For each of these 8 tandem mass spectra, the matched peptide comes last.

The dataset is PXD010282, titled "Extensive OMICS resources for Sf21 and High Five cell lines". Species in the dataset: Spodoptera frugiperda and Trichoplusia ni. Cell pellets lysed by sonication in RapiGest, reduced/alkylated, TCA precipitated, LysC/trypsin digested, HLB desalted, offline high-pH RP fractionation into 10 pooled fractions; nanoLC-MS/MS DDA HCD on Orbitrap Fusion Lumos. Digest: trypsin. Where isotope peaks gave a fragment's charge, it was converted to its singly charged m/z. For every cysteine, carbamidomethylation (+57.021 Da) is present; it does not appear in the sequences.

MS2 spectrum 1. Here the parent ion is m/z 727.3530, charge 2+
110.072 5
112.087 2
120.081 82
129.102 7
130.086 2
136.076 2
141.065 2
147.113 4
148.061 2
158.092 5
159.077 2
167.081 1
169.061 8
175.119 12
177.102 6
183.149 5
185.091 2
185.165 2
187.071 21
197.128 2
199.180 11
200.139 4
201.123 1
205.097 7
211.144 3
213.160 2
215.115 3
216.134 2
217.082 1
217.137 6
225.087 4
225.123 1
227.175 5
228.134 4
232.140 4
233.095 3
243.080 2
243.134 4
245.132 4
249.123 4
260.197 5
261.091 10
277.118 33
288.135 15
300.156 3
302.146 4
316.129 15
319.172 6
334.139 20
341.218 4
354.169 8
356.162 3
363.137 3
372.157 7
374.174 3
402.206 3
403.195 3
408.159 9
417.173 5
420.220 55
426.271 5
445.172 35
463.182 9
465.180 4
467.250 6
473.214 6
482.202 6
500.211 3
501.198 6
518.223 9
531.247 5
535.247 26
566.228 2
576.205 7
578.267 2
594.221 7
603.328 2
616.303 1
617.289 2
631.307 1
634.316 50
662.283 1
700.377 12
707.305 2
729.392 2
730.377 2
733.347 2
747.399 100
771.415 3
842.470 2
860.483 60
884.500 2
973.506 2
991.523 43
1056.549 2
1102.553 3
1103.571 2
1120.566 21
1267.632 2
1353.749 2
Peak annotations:
y(1): 175.119
y(2): 232.140
y(3): 319.172
y(4): 420.220
y(5): 535.247
y(6): 634.316
y(7): 747.399
y(8): 860.483
y(9): 991.523
y(10): 1120.566
y(11): 1267.632
b(2): 187.071
b(3): 334.139
b(4): 463.182
b(5): 594.221
b(6): 707.305
y(1)-NH3: 158.092
y(2)-NH3: 215.115
y(3)-NH3: 302.146
y(4)-H2O: 402.206
y(4)-NH3: 403.195
y(5)-NH3: 518.223
y(6)-H2O: 616.303
y(6)-NH3: 617.289
y(7)-H2O: 729.392
y(7)-NH3: 730.377
y(8)-H2O: 842.470
y(9)-H2O: 973.506
y(10)-H2O: 1102.553
b(2)-H2O: 169.061
b(3)-H2O: 316.129
b(4)-H2O: 445.172
a(2): 159.077
a(5): 566.228
int. GF-CO: 177.102
int. IV-CO: 185.165
int. II-CO: 199.180
int. GF: 205.097
int. IV: 213.160
int. DT: 217.082
int. MI-CO: 217.137
int. II: 227.175
int. EM-CO: 233.095
int. EM-H2O: 243.080
int. MI: 245.132
int. FE-CO: 249.123
int. EM: 261.091
int. FE: 277.118
int. EMI-H2O: 356.162
int. EMI: 374.174
int. FEM: 408.159
int. GFEM: 465.180
immonium R-NH3: 112.087
immonium F: 120.081
First choice: EGFEMIIVDTSGR [firm]
Modifications: none
Theoretical neutral mass: 1452.6919 Da
Precursor mass error: -0.3 ppm
Order not shown by the fragments: E1-G2

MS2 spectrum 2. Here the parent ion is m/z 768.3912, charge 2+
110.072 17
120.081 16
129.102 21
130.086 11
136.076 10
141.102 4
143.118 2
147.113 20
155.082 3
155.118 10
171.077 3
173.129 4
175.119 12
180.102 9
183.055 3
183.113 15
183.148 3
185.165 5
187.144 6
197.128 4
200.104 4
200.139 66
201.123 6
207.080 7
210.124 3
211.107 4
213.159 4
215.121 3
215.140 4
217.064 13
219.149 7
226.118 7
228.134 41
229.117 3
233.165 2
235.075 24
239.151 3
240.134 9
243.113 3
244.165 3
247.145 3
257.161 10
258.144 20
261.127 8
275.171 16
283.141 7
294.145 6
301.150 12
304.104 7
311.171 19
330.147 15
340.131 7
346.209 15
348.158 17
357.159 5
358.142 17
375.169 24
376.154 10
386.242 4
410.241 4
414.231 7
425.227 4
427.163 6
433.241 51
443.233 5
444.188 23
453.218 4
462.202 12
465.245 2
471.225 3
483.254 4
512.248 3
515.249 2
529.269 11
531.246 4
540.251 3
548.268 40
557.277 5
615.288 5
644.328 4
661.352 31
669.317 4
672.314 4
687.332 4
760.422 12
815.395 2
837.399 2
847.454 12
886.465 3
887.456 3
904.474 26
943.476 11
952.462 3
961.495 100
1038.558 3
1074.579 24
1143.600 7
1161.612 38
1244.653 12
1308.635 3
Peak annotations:
y(1): 147.113
y(2): 275.171
y(3): 346.209
y(4): 433.241
y(5): 548.268
y(6): 661.352
y(7): 760.422
y(8): 847.454
y(9): 904.474
y(10): 961.495
y(11): 1074.579
y(12): 1161.612
y(13): 1308.635
b(2): 228.134
b(3): 375.169
b(4): 462.202
y(1)-H2O: 129.102
y(1)-NH3: 130.086
y(2)-H2O: 257.161
y(2)-NH3: 258.144
y(5)-NH3: 531.246
y(6)-NH3: 644.328
y(9)-H2O: 886.465
y(9)-NH3: 887.456
y(10)-H2O: 943.476
y(12)-H2O: 1143.600
y(13)-CH4SO: 1244.653
b(2)-H2O: 210.124
b(2)-NH3: 211.107
b(3)-CH4SO: 311.171
b(3)-H2O: 357.159
b(3)-NH3: 358.142
b(4)-H2O: 444.188
b(5)-H2O: 557.277
a(2): 200.139
int. SL-CO: 173.129
int. SL-H2O: 183.113
int. VI-CO: 185.165
int. AQ: 200.104
int. SL: 201.123
int. M[Oxidation]S-CO: 207.080
int. VI: 213.159
int. M[Oxidation]S-H2O: 217.064
int. ID: 229.117
int. M[Oxidation]S: 235.075
int. LM[Oxidation]: 261.127
int. GGSV: 301.150
int. LM[Oxidation]S-H2O: 330.147
int. LM[Oxidation]S: 348.158
First choice: NLM[Oxidation]SLGGSVIDSAQK [firm]
Modifications: oxidation on M3
Theoretical neutral mass: 1534.7661 Da
Precursor mass error: +1.1 ppm
Order not shown by the fragments: N1-L2

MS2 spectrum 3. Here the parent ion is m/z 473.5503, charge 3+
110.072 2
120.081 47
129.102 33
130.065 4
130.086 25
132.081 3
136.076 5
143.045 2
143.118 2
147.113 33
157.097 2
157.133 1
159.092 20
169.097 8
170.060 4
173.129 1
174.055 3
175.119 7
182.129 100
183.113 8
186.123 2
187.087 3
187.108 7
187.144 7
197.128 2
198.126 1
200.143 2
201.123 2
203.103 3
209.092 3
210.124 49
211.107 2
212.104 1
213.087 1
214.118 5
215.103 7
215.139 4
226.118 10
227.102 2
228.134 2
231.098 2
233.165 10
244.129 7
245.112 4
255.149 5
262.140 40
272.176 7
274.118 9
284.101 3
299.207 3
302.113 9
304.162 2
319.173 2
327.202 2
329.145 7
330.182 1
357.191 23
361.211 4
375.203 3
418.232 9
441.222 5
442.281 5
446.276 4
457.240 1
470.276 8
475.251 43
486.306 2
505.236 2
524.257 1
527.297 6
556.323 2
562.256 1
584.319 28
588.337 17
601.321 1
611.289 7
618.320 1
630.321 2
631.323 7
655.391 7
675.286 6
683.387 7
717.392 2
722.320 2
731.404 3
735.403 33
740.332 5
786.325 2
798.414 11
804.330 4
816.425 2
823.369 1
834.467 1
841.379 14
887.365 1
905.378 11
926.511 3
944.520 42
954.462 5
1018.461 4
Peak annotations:
y(1): 175.119
y(2): 304.162
y(3): 441.222
y(5): 675.286
y(6): 804.330
y(7): 905.378
y(8): 1018.461
b(2): 215.103
y(4)-CH4SO: 524.257
y(5)-CH4SO: 611.289
y(5)-H2O^2+: 329.145
y(6)-CH4SO: 740.332
y(6)-H2O: 786.325
y(7)-CH4SO: 841.379
y(7)-H2O: 887.365
y(8)-CH4SO: 954.462
a(2): 187.108
immonium H: 110.072
immonium W: 159.092
First choice: VDWLTESM[Oxidation]HER [good]
Modifications: oxidation on M8
Theoretical neutral mass: 1417.6296 Da
Precursor mass error: -0.4 ppm
Order not shown by the fragments: V1-D2, S7-M8

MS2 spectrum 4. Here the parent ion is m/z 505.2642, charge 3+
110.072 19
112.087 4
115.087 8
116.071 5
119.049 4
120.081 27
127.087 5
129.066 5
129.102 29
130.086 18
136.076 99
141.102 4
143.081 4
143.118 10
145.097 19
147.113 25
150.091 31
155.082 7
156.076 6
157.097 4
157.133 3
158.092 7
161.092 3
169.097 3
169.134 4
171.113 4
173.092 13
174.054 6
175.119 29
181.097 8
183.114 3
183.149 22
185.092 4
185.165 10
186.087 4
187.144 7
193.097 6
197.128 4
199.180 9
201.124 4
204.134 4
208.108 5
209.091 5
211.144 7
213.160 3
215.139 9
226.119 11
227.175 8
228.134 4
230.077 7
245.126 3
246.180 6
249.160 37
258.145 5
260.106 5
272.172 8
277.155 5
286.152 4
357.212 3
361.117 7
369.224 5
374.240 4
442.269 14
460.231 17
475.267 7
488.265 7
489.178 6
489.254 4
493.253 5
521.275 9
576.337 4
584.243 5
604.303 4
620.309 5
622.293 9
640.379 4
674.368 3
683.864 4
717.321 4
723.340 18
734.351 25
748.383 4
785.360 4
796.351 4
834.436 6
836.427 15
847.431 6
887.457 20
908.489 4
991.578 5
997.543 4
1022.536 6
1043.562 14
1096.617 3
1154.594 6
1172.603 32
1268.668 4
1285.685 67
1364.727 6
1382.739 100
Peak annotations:
y(1): 175.119
y(4): 475.267
y(5): 604.303
y(8): 887.457
y(9): 1043.562
y(10): 1172.603
y(11): 1285.685
y(12): 1382.739
y(1)-NH3: 158.092
y(2)-NH3: 245.126
y(10)-H2O: 1154.594
y(11)-NH3: 1268.668
y(12)-H2O: 1364.727
immonium R-NH3: 112.087
First choice: MPIERPSVENVSR [firm]
Modifications: none
Theoretical neutral mass: 1512.7719 Da
Precursor mass error: -0.7 ppm
Order not shown by the fragments: P6-V8, N10-S12

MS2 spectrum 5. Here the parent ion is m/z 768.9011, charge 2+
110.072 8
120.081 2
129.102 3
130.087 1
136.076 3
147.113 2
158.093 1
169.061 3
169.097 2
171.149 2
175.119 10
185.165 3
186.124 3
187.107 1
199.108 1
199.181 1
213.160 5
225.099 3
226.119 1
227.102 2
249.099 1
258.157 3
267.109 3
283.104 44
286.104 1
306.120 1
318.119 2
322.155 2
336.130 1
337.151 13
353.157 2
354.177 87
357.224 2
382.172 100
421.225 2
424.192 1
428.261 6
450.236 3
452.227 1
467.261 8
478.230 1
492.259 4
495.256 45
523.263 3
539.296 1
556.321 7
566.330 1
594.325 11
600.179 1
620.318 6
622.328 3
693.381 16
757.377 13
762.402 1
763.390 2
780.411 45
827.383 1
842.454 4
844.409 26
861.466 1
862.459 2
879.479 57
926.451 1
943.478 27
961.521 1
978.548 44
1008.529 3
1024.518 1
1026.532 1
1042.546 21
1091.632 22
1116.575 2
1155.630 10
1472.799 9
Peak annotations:
y(1): 175.119
y(2): 322.155
y(3): 421.225
y(4): 492.259
y(5): 620.318
y(6): 757.377
y(7): 844.409
y(8): 943.478
y(9): 1042.546
y(10): 1155.630
b(2): 169.061
b(3): 283.104
b(4): 382.172
b(5): 495.256
b(6): 594.325
b(11): 1116.575
y(1)-NH3: 158.093
y(2)-CH4SO: 258.157
y(3)-CH4SO: 357.224
y(4)-CH4SO: 428.261
y(5)-CH4SO: 556.321
y(6)-CH4SO: 693.381
y(7)-CH4SO: 780.411
y(7)-NH3: 827.383
y(8)-CH4SO: 879.479
y(8)-NH3: 926.451
y(9)-CH4SO: 978.548
y(10)-CH4SO: 1091.632
b(5)-NH3: 478.230
b(9)-H2O^2+: 450.236
a(4): 354.177
a(5): 467.261
a(6): 566.330
int. VS-H2O: 169.097
int. VL-CO: 185.165
int. VS: 187.107
int. VL: 213.160
int. SH: 225.099
int. SHQ: 353.157
int. SHQA: 424.192
int. VSHQ: 452.227
immonium H: 110.072
First choice: [Gln->pyro-Glu]-QGNVLVVSHQAVM[Oxidation]R [firm]
Modifications: cyclisation to pyroglutamate on the N-terminus and oxidation on M13
Theoretical neutral mass: 1535.7878 Da
Precursor mass error: -0.1 ppm
Order not shown by the fragments: Q1-G2

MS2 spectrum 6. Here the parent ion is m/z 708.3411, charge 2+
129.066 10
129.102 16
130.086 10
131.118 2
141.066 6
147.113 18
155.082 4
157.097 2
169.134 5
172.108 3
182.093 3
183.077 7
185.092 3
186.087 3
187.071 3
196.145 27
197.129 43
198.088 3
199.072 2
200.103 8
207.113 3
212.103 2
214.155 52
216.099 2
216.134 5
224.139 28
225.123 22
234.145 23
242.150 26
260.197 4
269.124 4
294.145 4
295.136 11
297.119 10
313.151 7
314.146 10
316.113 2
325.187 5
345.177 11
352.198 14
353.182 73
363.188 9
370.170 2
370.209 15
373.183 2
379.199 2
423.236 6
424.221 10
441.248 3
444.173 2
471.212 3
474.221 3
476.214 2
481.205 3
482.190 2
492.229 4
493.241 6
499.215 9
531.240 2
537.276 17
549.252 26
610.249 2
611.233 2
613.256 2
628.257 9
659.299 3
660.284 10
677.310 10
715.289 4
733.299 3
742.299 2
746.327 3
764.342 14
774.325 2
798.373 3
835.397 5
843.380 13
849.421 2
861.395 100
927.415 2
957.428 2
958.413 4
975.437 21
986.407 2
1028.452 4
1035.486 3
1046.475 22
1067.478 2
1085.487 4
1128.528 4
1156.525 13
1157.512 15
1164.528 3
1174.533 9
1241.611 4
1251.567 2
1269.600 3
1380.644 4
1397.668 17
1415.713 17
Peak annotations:
y(1): 147.113
y(2): 234.145
y(3): 363.188
y(4): 492.229
y(5): 549.252
y(6): 677.310
y(7): 764.342
y(8): 861.395
y(9): 975.437
y(10): 1046.475
y(11): 1174.533
b(2): 242.150
b(3): 370.209
b(4): 441.248
y(1)-H2O: 129.102
y(1)-NH3: 130.086
y(2)-H2O: 216.134
y(3)-H2O: 345.177
y(4)-H2O: 474.221
y(5)-H2O: 531.240
y(6)-H2O: 659.299
y(6)-NH3: 660.284
y(7)-H2O: 746.327
y(8)-H2O: 843.380
y(9)-H2O: 957.428
y(9)-NH3: 958.413
y(11)-H2O: 1156.525
y(11)-NH3: 1157.512
y(12)-H2O: 1269.600
b(2)-H2O: 224.139
b(2)-NH3: 225.123
b(3)-H2O: 352.198
b(3)-NH3: 353.182
b(4)-H2O: 423.236
b(4)-NH3: 424.221
b(5)-H2O: 537.276
b(8)-H2O: 849.421
b(10)-H2O: 1035.486
b(11)-H2O: 1164.528
b(12)-H2O: 1251.567
a(2): 214.155
int. PS-CO: 157.097
int. QA-CO: 172.108
int. PS: 185.092
int. AN: 186.087
int. GE: 187.071
int. SQ-H2O: 198.088
int. QA: 200.103
int. NP: 212.103
int. SQ: 216.099
int. PSQ: 313.151
int. QAN: 314.146
int. GEE: 316.113
int. ANPS: 370.170
int. QGEE: 444.173
int. PSQGE: 499.215
int. PSQGEE: 628.257
First choice: QLQANPSQGEESK [firm]
Modifications: none
Theoretical neutral mass: 1414.6688 Da
Precursor mass error: -0.8 ppm
Order not shown by the fragments: Q1-L2

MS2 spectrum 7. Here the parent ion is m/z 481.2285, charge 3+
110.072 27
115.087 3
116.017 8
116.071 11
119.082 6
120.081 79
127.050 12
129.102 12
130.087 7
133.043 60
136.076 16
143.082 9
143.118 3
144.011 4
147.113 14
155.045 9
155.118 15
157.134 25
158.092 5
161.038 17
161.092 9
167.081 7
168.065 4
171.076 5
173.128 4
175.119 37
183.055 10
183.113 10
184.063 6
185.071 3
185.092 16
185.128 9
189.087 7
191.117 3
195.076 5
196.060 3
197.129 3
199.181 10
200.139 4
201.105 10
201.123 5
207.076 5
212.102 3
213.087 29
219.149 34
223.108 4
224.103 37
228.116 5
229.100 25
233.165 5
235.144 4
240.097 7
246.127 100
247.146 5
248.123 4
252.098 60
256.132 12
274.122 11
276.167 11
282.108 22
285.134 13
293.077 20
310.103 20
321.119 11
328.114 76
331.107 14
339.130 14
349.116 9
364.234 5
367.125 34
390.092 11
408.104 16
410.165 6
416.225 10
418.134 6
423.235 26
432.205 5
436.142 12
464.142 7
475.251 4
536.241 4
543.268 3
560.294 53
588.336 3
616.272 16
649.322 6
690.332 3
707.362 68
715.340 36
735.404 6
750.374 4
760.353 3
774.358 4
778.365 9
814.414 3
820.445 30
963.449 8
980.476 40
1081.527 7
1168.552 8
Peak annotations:
y(1): 175.119
y(2): 276.167
y(3): 423.235
y(4): 560.294
y(5): 707.362
y(6): 820.445
y(7): 980.476
y(8): 1081.527
y(9): 1168.552
b(2): 274.122
y(1)-NH3: 158.092
y(4)-NH3: 543.268
y(5)-NH3: 690.332
y(7)-NH3: 963.449
a(1): 133.043
a(2): 246.127
int. STC-H2O: 331.107
int. STC: 349.116
int. FHF: 432.205
immonium H: 110.072
immonium F: 120.081
First choice: CLSTCIFHFTR [firm]
Modifications: only the fixed ones
Theoretical neutral mass: 1440.6642 Da
Precursor mass error: -0.4 ppm
Order not shown by the fragments: C1-L2

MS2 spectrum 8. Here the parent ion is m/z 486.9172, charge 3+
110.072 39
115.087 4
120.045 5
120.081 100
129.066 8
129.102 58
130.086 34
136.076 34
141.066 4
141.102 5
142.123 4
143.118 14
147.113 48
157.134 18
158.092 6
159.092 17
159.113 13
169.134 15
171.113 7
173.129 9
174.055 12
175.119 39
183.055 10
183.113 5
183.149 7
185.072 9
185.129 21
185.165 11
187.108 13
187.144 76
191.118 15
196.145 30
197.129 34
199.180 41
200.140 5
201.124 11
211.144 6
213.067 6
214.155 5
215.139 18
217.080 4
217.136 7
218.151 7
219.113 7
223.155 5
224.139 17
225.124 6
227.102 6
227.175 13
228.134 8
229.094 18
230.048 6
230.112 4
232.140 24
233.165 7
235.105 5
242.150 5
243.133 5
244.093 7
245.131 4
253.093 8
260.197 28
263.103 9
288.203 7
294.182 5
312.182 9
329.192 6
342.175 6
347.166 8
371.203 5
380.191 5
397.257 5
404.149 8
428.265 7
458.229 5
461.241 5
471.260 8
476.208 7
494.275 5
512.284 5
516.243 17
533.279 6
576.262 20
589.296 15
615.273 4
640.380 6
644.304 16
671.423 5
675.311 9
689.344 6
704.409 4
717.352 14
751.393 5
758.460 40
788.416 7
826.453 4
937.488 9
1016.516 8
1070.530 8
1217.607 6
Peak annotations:
y(1): 147.113
y(2): 260.197
y(3): 397.257
y(4): 512.284
y(5): 640.380
y(6): 826.453
y(8): 1070.530
y(9): 1217.607
b(2): 242.150
y(1)-H2O: 129.102
y(1)-NH3: 130.086
y(4)-H2O: 494.275
y(5)-NH3^2+: 312.182
y(7)-H2O: 937.488
b(2)-H2O: 224.139
b(2)-NH3: 225.124
b(5)-H2O: 615.273
a(2): 214.155
immonium H: 110.072
immonium F: 120.081
immonium W: 159.092
First choice: QLFDEWKDHIK [firm]
Modifications: none
Theoretical neutral mass: 1457.7303 Da
Precursor mass error: -0.4 ppm
Order not shown by the fragments: Q1-L2, D4-E5